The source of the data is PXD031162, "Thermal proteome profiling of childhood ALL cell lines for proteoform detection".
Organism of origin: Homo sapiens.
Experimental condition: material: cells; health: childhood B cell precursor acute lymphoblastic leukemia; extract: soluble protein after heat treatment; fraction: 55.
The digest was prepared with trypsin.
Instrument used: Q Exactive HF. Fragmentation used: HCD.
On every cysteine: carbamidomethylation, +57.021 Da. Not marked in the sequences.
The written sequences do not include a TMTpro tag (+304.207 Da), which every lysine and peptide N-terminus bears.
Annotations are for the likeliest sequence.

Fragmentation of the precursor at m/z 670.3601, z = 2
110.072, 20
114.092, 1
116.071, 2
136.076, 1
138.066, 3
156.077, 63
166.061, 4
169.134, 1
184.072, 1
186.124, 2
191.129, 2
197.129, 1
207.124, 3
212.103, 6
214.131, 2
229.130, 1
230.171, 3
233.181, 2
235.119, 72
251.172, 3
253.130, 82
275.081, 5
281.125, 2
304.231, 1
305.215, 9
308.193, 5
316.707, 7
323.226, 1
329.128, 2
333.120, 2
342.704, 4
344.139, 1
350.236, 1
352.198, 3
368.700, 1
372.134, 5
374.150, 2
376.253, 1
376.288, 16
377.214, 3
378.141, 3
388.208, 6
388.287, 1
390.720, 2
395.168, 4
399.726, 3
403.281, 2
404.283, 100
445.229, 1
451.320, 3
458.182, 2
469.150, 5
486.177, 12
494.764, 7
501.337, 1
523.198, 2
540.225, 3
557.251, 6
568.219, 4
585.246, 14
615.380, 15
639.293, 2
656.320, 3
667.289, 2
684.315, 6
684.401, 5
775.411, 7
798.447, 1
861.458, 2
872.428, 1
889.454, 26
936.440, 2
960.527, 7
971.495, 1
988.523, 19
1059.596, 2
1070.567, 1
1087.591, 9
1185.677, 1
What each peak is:
404.283  b1
253.130  y2
235.119  y2-H2O
156.077  y1
889.454  b5
110.072  immonium H
988.523  b6
376.288  a1
615.380  b3
585.246  PNCNV internal
486.177  PNCN internal
1087.591  b7
305.215  cleaved tag
960.527  a6
775.411  b4
212.103  PN internal
684.315  PNCNVV internal
275.081  NC internal
372.134  PNC internal
352.198  y3
138.066  y1-H2O
861.458  a5
374.150  CNV internal
1059.596  a7
936.440  y8
971.495  b6-NH3
197.129  VP internal
1070.567  b7-NH3
872.428  b5-NH3
501.337  b2
169.134  VP-CO internal
Possible peptides:
1. VPNCNVVPH (99%)
PTMs: only the fixed ones | Chemical formula: C52[13C]7H95N15[15N]2O16S | Theoretical neutral mass: 1338.7039 Da | Mass error: +1.3 ppm | Matched intensity: 80% | Backbone bonds with an ion: 8 of 8 | Protein match: NEDD8-activating enzyme E1 catalytic subunit (UBA3, Q8TBC4) | Neutral mass: 1338.706 Da | Order not fixed by the main ion series: none